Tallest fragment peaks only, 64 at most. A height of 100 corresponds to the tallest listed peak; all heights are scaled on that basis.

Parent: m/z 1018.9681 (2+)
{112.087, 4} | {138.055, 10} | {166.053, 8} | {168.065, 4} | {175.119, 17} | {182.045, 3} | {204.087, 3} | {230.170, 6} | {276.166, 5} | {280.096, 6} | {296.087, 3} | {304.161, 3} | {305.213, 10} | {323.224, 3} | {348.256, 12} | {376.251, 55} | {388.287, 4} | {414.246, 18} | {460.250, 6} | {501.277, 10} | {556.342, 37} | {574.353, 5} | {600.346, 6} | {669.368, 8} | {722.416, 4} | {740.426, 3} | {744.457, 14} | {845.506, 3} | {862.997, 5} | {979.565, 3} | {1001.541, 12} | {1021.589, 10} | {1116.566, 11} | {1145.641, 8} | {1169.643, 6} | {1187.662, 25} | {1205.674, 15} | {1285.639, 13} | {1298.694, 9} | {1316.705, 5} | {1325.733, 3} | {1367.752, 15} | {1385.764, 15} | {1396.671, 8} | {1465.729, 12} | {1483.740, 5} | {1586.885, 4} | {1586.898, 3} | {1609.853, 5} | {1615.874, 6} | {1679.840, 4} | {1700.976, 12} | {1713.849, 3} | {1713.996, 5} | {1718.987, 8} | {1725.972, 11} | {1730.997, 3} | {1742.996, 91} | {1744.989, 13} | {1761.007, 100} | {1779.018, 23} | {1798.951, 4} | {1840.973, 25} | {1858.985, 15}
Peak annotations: y1 175.119 | y4 414.246 | y5 501.277 | y6 600.346 | b1 376.251 | y7-H3PO4 669.368 | y10-H3PO4 1021.589 | y12-H3PO4 1285.639 | b3-H3PO4 556.342 | a1 348.256 | immonium R-NH3 112.087 | whole tag 305.213
Ranking:
#1 [TMTpro]-APT[Phospho]PS[Phospho]PVRS[Phospho]VSPAAR 0.95
Molecular formula: C72[13C]7H137N22[15N]2O32P3 | Intensity explained: 25% | Measured neutral mass: 2035.922 Da

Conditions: This sample is of Homo sapiens origin. The digest was prepared with trypsin. The measurements were made on Q Exactive HF-X. The peak lists were processed by MaxQuant, which moves fragments of known charge to their 1+ m/z.